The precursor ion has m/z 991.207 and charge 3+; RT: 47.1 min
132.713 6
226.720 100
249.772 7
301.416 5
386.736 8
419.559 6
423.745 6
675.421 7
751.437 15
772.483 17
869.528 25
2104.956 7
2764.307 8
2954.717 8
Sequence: (+229.16)-LFNFPSTETNDGPIVQLPPPTTK(+229.16)
Confidence: doubtful, 30%
Also possible: (+229.16)-IFNFPSTETNDGPIVQLPPPTTK(+229.16) - doubtful, 30%
What each peak is for the leading candidate:
132.713 6 unassigned
226.720 100 unassigned
249.772 7 unassigned
301.416 5 unassigned
386.736 8 y5++
419.559 6 unassigned
423.745 6 unassigned
675.421 7 y4
751.437 15 b4
772.483 17 y5
869.528 25 y6
2104.956 7 unassigned
2764.307 8 unassigned
2954.717 8 unassigned

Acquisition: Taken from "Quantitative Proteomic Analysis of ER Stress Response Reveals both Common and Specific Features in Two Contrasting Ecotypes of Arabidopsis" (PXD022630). The material is from Arabidopsis thaliana. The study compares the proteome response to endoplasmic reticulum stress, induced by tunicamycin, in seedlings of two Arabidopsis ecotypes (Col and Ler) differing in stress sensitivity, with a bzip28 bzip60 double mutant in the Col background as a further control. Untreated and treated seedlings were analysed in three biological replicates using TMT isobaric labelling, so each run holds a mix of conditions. The peptides come from proteins digested with trypsin. Acquisition: HCD on Q Exactive.